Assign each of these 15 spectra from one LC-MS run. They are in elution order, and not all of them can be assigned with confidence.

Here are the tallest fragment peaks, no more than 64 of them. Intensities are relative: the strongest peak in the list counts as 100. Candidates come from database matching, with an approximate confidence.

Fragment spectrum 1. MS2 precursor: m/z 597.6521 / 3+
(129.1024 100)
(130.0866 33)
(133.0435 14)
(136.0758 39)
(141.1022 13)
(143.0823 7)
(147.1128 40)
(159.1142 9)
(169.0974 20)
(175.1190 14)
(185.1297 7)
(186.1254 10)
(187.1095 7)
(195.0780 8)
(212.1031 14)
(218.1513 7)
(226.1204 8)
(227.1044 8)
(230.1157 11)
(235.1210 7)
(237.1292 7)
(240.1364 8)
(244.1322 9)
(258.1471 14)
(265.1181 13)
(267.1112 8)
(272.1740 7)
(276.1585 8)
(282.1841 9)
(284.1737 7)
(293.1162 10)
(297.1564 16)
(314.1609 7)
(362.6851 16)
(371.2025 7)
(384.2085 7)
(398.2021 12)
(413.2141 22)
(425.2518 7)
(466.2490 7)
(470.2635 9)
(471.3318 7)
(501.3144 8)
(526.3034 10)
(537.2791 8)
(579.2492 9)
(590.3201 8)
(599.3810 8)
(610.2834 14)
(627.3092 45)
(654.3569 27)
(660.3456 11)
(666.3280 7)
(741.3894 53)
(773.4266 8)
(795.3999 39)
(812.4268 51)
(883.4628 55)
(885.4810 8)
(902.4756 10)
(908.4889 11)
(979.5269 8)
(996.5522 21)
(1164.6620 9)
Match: KQPPSDAALTM(ox)LS(fo)FIK, probability 20%; alternatively KQPPSDAALT(fo)M(ox)LSFIK, probability 15%
Peak annotations, assuming the first: [(147.1128, "y(1)"), (883.4628, "y(7)"), (996.5522, "y(8)"), (362.6851, "b(7)^2+"), (795.3999, "b(8)"), (398.2021, "b(8)^2+"), (908.4889, "b(9)"), (129.1024, "y(1)-H2O"), (130.0866, "y(1)-NH3"), (979.5269, "y(8)-NH3"), (240.1364, "b(2)-NH3"), (169.0974, "b(3)-NH3^2+")]

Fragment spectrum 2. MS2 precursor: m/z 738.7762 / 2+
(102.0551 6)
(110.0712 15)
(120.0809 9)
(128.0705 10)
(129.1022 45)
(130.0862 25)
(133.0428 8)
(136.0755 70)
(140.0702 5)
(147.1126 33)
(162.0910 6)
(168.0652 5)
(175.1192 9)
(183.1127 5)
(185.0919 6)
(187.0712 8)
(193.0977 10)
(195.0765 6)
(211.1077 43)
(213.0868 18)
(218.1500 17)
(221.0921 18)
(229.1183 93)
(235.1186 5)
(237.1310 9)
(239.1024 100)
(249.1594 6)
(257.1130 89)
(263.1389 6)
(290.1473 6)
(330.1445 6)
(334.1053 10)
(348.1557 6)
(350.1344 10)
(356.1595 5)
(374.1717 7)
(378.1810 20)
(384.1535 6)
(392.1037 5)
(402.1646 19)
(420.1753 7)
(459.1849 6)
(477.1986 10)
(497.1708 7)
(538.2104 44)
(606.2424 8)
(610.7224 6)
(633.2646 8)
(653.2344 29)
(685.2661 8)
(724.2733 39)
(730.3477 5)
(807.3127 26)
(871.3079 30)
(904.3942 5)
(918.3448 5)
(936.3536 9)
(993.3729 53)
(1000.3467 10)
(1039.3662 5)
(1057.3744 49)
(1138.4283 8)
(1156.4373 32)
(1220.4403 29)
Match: (+26)-ETYGEM(ox)ADC(cam)C(cam)AK, probability 85%
Peak annotations: [(147.1126, "y(1)"), (218.1500, "y(2)"), (378.1810, "y(3)"), (538.2104, "y(4)"), (653.2344, "y(5)"), (724.2733, "y(6)"), (871.3079, "y(7)"), (1000.3467, "y(8)"), (1057.3744, "y(9)"), (1220.4403, "y(10)"), (610.7224, "y(10)^2+"), (257.1130, "b(2)"), (420.1753, "b(3)"), (477.1986, "b(4)"), (606.2424, "b(5)"), (129.1022, "y(1)-H2O"), (130.0862, "y(1)-NH3"), (807.3127, "y(7)-CH4SO"), (936.3536, "y(8)-CH4SO"), (993.3729, "y(9)-CH4SO"), (1039.3662, "y(9)-H2O"), (1156.4373, "y(10)-CH4SO"), (239.1024, "b(2)-H2O"), (402.1646, "b(3)-H2O"), (459.1849, "b(4)-H2O"), (128.0705, "a(1)"), (229.1183, "a(2)"), (187.0712, "internal-GE"), (193.0977, "internal-YG-CO"), (221.0921, "internal-YG"), (334.1053, "internal-GEM(ox)"), (350.1344, "internal-YGE"), (392.1037, "internal-C(cam)C(cam)A"), (497.1708, "internal-YGEM(ox)"), (102.0551, "Imm-E"), (133.0428, "Imm-C(cam)"), (136.0755, "Imm-Y")]

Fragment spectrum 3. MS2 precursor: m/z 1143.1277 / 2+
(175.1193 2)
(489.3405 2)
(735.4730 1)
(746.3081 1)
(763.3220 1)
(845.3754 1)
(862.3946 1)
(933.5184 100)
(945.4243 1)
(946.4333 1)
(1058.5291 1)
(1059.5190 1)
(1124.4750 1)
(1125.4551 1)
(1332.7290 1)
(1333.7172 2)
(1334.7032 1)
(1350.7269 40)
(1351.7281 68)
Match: unknown

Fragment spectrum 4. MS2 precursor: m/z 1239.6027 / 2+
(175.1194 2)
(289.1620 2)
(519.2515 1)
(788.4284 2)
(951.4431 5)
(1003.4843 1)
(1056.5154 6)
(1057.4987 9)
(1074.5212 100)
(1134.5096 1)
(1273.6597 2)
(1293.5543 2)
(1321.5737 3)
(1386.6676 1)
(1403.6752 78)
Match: no confident match

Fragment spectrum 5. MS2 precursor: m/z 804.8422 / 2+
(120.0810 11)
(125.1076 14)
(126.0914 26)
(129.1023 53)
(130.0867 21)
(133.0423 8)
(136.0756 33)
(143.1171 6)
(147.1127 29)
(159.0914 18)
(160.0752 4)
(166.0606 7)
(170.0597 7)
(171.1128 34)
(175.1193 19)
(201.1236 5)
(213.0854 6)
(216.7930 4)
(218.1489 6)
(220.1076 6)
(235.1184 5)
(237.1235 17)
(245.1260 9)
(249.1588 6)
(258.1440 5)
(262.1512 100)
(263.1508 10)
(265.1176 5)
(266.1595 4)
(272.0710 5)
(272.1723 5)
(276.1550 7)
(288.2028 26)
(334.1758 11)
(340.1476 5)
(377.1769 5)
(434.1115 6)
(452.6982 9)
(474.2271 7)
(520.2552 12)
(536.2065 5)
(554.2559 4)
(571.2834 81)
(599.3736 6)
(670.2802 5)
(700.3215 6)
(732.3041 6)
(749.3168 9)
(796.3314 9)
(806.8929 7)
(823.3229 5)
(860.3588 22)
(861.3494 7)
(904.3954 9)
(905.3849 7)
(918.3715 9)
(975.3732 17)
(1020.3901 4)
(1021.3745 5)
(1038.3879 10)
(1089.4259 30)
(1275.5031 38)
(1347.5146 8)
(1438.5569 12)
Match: (ac)-KYWNDC(cam)EPPDSR, probability 90%
Peak annotations: [(175.1193, "y(1)"), (262.1512, "y(2)"), (377.1769, "y(3)"), (474.2271, "y(4)"), (571.2834, "y(5)"), (700.3215, "y(6)"), (860.3588, "y(7)"), (975.3732, "y(8)"), (1089.4259, "y(9)"), (1275.5031, "y(10)"), (1438.5569, "y(11)"), (171.1128, "b(1)"), (334.1758, "b(2)"), (520.2552, "b(3)"), (749.3168, "b(5)"), (1038.3879, "b(7)"), (1347.5146, "b(10)"), (245.1260, "y(2)-NH3"), (554.2559, "y(5)-NH3"), (536.2065, "y(9)-H2O^2+"), (732.3041, "b(5)-NH3"), (1020.3901, "b(7)-H2O"), (1021.3745, "b(7)-NH3"), (143.1171, "a(1)"), (796.3314, "prec-NH3^2+"), (213.0854, "internal-PD"), (133.0423, "Imm-C(cam)"), (136.0756, "Imm-Y"), (159.0914, "Imm-W")]

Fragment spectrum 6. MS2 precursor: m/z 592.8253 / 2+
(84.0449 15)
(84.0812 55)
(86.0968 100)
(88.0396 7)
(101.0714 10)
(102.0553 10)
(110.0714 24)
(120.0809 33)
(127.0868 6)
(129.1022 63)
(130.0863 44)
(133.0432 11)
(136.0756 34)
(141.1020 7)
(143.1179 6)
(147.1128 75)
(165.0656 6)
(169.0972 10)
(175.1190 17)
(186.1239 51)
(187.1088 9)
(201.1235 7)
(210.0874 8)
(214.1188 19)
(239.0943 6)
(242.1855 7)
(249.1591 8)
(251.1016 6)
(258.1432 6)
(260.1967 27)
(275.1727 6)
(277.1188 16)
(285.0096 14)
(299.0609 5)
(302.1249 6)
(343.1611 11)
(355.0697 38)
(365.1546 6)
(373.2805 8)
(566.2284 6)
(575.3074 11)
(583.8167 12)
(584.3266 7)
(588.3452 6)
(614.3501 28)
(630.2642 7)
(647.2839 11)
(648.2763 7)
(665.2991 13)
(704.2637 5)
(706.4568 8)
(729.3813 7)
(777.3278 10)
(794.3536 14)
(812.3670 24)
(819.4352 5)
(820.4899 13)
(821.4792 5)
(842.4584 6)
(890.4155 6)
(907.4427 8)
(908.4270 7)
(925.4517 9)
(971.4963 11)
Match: (ac)-QGHNSVFLIK, probability 75%
Peak annotations: [(147.1128, "y(1)"), (260.1967, "y(2)"), (373.2805, "y(3)"), (820.4899, "y(7)"), (365.1546, "b(3)"), (566.2284, "b(5)"), (665.2991, "b(6)"), (812.3670, "b(7)"), (925.4517, "b(8)"), (129.1022, "y(1)-H2O"), (130.0863, "y(1)-NH3"), (242.1855, "y(2)-H2O"), (210.0874, "b(2)-H2O"), (647.2839, "b(6)-H2O"), (648.2763, "b(6)-NH3"), (794.3536, "b(7)-H2O"), (907.4427, "b(8)-H2O"), (908.4270, "b(8)-NH3"), (583.8167, "prec-H2O^2+"), (169.0972, "internal-SV-H2O"), (187.1088, "internal-SV"), (84.0449, "Imm-Q-NH3"), (84.0812, "Imm-K-NH3"), (86.0968, "Imm-L/I"), (101.0714, "Imm-Q"), (110.0714, "Imm-H"), (120.0809, "Imm-F")]

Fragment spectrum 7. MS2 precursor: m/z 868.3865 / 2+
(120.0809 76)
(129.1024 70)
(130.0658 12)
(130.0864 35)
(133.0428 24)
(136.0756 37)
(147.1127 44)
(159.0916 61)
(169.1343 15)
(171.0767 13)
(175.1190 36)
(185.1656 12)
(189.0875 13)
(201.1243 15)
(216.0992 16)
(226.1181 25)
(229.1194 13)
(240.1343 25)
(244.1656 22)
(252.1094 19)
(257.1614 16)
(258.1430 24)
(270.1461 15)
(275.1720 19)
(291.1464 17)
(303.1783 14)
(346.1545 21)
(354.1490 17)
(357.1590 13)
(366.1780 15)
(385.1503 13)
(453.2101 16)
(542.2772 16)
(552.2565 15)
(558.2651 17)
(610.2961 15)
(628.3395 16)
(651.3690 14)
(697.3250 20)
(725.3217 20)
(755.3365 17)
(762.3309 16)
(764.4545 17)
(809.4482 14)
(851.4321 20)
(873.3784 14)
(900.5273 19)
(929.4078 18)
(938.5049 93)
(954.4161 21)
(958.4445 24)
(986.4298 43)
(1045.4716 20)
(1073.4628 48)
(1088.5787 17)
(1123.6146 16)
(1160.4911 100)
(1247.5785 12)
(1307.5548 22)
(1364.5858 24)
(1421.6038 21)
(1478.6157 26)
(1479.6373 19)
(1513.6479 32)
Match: GSLGGGFSSGGFS(fo)GGSFSR, probability 80%
Peak annotations: [(175.1190, "y(1)"), (610.2961, "y(6)"), (725.3217, "y(7)"), (929.4078, "y(9)"), (986.4298, "y(10)"), (1073.4628, "y(11)"), (1160.4911, "y(12)"), (1307.5548, "y(13)"), (1364.5858, "y(14)"), (1421.6038, "y(15)"), (1478.6157, "y(16)"), (258.1430, "b(3)"), (240.1343, "b(3)-H2O"), (558.2651, "b(7)-H2O"), (120.0809, "Imm-F")]

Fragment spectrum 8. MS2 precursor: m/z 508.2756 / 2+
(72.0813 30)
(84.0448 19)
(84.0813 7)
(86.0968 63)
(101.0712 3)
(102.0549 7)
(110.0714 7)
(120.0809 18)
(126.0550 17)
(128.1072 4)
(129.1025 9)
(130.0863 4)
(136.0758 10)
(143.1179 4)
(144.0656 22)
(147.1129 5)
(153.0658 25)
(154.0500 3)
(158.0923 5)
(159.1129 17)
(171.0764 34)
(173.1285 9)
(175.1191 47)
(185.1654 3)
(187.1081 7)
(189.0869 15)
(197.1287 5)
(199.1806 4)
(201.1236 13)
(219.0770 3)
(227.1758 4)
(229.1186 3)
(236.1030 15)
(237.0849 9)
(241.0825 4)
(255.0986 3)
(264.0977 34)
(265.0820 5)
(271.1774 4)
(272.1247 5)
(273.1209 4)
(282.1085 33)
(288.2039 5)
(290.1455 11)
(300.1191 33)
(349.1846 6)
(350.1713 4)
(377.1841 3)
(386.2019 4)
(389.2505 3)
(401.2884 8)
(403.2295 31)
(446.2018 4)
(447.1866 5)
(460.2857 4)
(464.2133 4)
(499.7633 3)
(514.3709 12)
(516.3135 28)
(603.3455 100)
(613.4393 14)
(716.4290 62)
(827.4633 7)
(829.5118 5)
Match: (ac)-EQLSLLDR, probability 90%
Peak annotations: [(175.1191, "y(1)"), (290.1455, "y(2)"), (403.2295, "y(3)"), (516.3135, "y(4)"), (603.3455, "y(5)"), (716.4290, "y(6)"), (300.1191, "b(2)"), (158.0923, "y(1)-NH3"), (273.1209, "y(2)-NH3"), (386.2019, "y(3)-NH3"), (827.4633, "y(7)-NH3"), (282.1085, "b(2)-H2O"), (144.0656, "a(1)"), (272.1247, "a(2)"), (499.7633, "prec-NH3^2+"), (173.1285, "internal-LS-CO"), (199.1806, "internal-LL-CO"), (201.1236, "internal-LS"), (227.1758, "internal-LL"), (229.1186, "internal-LD"), (84.0448, "Imm-E-H2O"), (86.0968, "Imm-L/I"), (101.0712, "Imm-Q"), (102.0549, "Imm-E")]

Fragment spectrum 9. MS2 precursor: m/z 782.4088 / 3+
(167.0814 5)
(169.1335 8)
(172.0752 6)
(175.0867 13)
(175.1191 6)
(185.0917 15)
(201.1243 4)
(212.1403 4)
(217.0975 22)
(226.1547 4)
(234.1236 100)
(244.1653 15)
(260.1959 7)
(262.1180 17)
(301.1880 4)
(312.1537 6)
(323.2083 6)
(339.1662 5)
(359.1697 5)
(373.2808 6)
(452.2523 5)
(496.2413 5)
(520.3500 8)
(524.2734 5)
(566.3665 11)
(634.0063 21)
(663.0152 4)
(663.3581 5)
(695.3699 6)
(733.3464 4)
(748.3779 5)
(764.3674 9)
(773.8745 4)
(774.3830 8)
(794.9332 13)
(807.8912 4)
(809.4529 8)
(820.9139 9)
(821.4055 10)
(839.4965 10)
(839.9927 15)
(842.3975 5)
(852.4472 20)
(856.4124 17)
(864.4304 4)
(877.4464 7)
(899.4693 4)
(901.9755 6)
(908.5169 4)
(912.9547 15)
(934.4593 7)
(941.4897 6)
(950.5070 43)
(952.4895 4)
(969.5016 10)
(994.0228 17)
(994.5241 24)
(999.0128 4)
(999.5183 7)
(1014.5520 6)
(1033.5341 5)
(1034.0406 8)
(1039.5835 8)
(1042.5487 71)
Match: NFPSPVDAAFRQGHN(deam)SVFLIK, probability 65%; alternatively NFPSPVDAAFRQ(deam)GHNSVFLIK, probability 15%
Peak annotations, assuming the first: [(260.1959, "y(2)"), (373.2808, "y(3)"), (520.3500, "y(4)"), (794.9332, "y(14)^2+"), (852.4472, "y(15)^2+"), (901.9755, "y(16)^2+"), (950.5070, "y(17)^2+"), (994.0228, "y(18)^2+"), (663.0152, "y(18)^3+"), (1042.5487, "y(19)^2+"), (695.3699, "y(19)^3+"), (262.1180, "b(2)"), (359.1697, "b(3)"), (1034.0406, "y(19)-NH3^2+"), (234.1236, "a(2)"), (167.0814, "internal-PS-H2O"), (185.0917, "internal-PS"), (312.1537, "internal-PVD"), (496.2413, "internal-PSPVD"), (994.5241, "y(18)^2+ isotope")]

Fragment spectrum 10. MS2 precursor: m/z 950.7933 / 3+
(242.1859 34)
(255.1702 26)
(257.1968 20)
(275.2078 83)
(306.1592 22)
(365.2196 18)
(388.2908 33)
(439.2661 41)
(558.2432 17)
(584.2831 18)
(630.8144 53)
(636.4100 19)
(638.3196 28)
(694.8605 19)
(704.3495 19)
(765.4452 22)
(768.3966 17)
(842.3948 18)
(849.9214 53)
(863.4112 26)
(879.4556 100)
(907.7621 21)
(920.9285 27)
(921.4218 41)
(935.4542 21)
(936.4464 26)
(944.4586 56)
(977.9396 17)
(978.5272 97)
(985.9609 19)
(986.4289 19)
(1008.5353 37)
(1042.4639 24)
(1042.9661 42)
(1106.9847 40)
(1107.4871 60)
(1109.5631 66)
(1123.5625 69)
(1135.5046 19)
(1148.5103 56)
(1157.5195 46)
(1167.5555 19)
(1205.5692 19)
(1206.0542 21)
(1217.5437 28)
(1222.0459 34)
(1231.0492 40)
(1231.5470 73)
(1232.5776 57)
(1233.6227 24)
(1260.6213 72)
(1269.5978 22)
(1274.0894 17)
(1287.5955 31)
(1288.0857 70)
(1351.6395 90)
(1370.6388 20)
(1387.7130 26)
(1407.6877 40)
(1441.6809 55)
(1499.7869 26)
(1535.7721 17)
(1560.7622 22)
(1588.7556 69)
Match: unassigned

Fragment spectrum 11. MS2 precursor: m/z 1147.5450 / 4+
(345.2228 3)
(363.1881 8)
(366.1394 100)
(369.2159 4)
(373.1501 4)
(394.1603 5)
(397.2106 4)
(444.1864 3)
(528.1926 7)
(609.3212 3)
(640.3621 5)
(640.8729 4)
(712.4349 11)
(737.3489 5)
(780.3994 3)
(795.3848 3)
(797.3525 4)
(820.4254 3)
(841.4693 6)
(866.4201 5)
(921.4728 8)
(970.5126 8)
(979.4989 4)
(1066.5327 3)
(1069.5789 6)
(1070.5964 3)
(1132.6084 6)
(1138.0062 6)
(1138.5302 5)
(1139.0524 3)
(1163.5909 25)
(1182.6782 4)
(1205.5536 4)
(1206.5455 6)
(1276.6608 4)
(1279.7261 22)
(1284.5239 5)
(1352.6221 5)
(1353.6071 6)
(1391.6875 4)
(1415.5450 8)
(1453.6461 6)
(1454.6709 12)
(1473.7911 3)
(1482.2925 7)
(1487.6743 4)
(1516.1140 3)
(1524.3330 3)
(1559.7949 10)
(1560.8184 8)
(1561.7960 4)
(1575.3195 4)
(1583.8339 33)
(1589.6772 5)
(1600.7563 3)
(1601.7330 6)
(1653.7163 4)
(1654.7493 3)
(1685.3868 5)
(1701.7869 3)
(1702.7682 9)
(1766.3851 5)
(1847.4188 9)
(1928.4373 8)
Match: TYETTLEK(carb)C(cam)C(cam)AAADPHEC(cam)YAKVFDEFKPLVEEPQNLIK, probability 15%; alternatively TYETTLEKC(cam)C(cam)AAADPHEC(cam)YAKVFDEFK(carb)PLVEEPQNLIK, probability 10%; alternatively TYETTLEKC(cam)C(cam)AAADPHEC(cam)YAK(carb)VFDEFKPLVEEPQNLIK, probability 5%
Peak annotations, assuming the first: [(712.4349, "y(6)"), (841.4693, "y(7)"), (970.5126, "y(8)"), (1069.5789, "y(9)"), (1182.6782, "y(10)"), (1279.7261, "y(11)"), (640.3621, "y(11)^2+"), (394.1603, "b(3)"), (1654.7493, "b(27)^2+"), (1206.5455, "b(30)^3+")]

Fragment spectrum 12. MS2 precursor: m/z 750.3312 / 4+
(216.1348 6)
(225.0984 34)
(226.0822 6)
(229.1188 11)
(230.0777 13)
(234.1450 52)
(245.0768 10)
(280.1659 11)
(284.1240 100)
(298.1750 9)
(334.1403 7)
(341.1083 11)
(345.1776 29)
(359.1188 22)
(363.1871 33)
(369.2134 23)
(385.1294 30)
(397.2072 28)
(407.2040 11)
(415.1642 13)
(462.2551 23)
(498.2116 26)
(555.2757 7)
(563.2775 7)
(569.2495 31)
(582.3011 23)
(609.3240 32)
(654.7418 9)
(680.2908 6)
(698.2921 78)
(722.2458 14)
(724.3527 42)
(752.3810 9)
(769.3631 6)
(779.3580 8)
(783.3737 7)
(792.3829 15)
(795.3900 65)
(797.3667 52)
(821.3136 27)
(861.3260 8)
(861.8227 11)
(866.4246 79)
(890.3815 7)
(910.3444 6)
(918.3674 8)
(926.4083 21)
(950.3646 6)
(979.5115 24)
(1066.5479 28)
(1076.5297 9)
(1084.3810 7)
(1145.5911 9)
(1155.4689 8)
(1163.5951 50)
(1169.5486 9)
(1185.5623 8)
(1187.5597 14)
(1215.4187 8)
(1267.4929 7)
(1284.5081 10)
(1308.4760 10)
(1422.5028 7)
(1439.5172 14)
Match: SHC(cam)IAEVENDEMPADLPSLAADFVESK, carrying an aluminium ion in place of three protons (+23.958 Da) at an undetermined site, probability 90%
Peak annotations: [(234.1450, "y(2)"), (363.1871, "y(3)"), (462.2551, "y(4)"), (609.3240, "y(5)"), (724.3527, "y(6)"), (795.3900, "y(7)"), (866.4246, "y(8)"), (979.5115, "y(9)"), (1066.5479, "y(10)"), (1163.5951, "y(11)"), (582.3011, "y(11)^2+"), (225.0984, "b(2)"), (385.1294, "b(3)"), (498.2116, "b(4)"), (569.2495, "b(5)"), (698.2921, "b(6)"), (797.3667, "b(7)"), (926.4083, "b(8)"), (1155.4689, "b(10)"), (1308.4760, "b(11)"), (654.7418, "b(11)^2+"), (1439.5172, "b(12)"), (861.8227, "b(15)^2+"), (918.3674, "b(16)^2+"), (216.1348, "y(2)-H2O"), (345.1776, "y(3)-H2O"), (1145.5911, "y(11)-H2O"), (680.2908, "b(6)-H2O"), (779.3580, "b(7)-H2O"), (1422.5028, "b(12)-NH3"), (769.3631, "a(7)"), (229.1188, "internal-EV"), (230.0777, "internal-ND"), (280.1659, "internal-LPS-H2O"), (284.1240, "internal-PAD"), (298.1750, "internal-LPS"), (334.1403, "internal-ADF"), (341.1083, "internal-END-H2O"), (359.1188, "internal-END"), (369.2134, "internal-PSLA"), (397.2072, "internal-PADL"), (415.1642, "internal-MPAD"), (555.2757, "internal-PSLAAD")]

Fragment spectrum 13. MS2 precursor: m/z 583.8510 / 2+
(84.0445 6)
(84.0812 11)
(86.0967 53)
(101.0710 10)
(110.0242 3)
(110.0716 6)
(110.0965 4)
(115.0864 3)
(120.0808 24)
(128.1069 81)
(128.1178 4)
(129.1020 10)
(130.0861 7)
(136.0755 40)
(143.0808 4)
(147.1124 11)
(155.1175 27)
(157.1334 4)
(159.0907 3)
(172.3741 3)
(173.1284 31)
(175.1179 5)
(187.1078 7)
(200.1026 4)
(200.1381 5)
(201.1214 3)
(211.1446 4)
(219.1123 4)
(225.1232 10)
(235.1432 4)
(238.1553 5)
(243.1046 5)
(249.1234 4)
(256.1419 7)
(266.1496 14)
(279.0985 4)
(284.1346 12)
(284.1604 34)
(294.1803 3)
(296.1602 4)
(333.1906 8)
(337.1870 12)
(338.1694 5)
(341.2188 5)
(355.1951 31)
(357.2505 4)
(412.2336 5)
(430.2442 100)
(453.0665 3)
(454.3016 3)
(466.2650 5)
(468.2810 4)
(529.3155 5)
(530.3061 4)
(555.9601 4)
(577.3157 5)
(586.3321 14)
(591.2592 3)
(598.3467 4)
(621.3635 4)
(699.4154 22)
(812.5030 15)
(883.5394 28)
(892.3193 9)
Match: (ac)-LQAILGVPWK, probability 85%
Peak annotations: [(147.1124, "y(1)"), (333.1906, "y(2)"), (430.2442, "y(3)"), (529.3155, "y(4)"), (586.3321, "y(5)"), (699.4154, "y(6)"), (812.5030, "y(7)"), (883.5394, "y(8)"), (284.1604, "b(2)"), (355.1951, "b(3)"), (468.2810, "b(4)"), (129.1020, "y(1)-H2O"), (130.0861, "y(1)-NH3"), (412.2336, "y(3)-H2O"), (266.1496, "b(2)-H2O"), (337.1870, "b(3)-H2O"), (338.1694, "b(3)-NH3"), (621.3635, "b(6)-NH3"), (128.1069, "a(1)"), (200.1026, "internal-QA"), (84.0445, "Imm-Q-NH3"), (84.0812, "Imm-K-NH3"), (86.0967, "Imm-L/I"), (101.0710, "Imm-Q"), (159.0907, "Imm-W")]

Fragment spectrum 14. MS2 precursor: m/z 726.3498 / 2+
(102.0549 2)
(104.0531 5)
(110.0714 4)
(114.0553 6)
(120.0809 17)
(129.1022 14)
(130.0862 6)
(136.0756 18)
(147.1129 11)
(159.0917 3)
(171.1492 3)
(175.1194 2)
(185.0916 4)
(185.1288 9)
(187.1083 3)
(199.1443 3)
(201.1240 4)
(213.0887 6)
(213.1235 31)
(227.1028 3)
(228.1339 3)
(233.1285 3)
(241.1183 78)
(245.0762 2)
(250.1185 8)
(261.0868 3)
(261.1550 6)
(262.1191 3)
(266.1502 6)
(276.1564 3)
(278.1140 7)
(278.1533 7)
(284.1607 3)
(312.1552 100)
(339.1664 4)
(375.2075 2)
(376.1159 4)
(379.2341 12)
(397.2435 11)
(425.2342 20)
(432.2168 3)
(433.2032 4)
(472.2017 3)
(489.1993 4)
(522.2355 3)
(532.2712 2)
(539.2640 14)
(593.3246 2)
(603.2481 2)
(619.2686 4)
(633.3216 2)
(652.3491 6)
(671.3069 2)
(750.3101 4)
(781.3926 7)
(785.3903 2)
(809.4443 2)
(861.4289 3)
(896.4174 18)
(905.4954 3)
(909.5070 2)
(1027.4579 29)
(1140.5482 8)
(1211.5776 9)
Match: (+26)-VDALMDEINFMK, probability 90%
Peak annotations: [(147.1129, "y(1)"), (278.1533, "y(2)"), (539.2640, "y(4)"), (652.3491, "y(5)"), (781.3926, "y(6)"), (896.4174, "y(7)"), (1140.5482, "y(9)"), (1211.5776, "y(10)"), (241.1183, "b(2)"), (312.1552, "b(3)"), (671.3069, "b(6)"), (129.1022, "y(1)-H2O"), (130.0862, "y(1)-NH3"), (522.2355, "y(4)-NH3"), (213.1235, "a(2)"), (284.1607, "a(3)"), (185.1288, "internal-AL"), (228.1339, "internal-IN"), (245.0762, "internal-DE"), (262.1191, "internal-NF"), (376.1159, "internal-MDE"), (472.2017, "internal-DEIN"), (489.1993, "internal-LMDE"), (102.0549, "Imm-E"), (104.0531, "Imm-M"), (120.0809, "Imm-F")]

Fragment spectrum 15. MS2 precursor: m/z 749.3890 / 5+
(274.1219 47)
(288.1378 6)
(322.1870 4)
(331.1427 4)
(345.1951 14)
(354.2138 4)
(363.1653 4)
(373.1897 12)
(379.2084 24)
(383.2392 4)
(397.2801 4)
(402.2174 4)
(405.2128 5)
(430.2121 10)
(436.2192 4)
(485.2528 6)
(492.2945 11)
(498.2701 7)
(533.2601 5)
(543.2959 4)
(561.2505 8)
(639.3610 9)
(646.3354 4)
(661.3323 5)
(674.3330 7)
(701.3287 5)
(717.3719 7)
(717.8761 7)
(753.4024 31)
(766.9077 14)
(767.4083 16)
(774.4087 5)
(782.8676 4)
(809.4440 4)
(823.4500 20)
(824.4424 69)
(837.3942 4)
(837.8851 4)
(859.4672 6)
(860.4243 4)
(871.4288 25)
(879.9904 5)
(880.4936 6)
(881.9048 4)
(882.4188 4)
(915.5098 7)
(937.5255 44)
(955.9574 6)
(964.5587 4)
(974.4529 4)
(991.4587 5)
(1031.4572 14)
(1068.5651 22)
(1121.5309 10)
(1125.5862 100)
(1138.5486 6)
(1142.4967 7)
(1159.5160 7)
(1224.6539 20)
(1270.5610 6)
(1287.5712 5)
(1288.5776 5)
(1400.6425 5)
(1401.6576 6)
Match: IC(cam)VGIPPGEC(cam)FGLLGVNGAGKSSTFKMLTGDTTVTR selected as M+2, probability 40%; alternatively IC(cam)VGIPPGEC(cam)FGLLGVN(deam)GAGKSSTFKMLTGDTTVTR selected as M+1, probability 10%
Peak annotations, assuming the first: [(274.1219, "b(2)"), (373.1897, "b(3)"), (430.2121, "b(4)"), (543.2959, "b(5)"), (345.1951, "a(3)"), (402.2174, "a(4)")]

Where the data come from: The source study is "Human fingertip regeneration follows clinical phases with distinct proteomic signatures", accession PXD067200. Biological source: Homo sapiens. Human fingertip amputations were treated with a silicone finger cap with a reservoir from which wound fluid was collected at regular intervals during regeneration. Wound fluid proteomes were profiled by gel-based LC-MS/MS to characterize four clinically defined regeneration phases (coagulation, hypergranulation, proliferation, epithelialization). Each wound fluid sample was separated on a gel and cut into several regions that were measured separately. Wound fluid proteins separated by gel; gel regions excised, reduced, alkylated, in-gel trypsin digested; retention time peptide standards spiked; nano-LC with trap column, 90 min gradient; Q Exactive HF data-dependent acquisition, label-free. Experimental condition: material: wound fluid; clinical group: fingertip amputation wound; treatment: silicone finger cap. Digestion was done with trypsin. Instrument for these spectra: Q Exactive HF.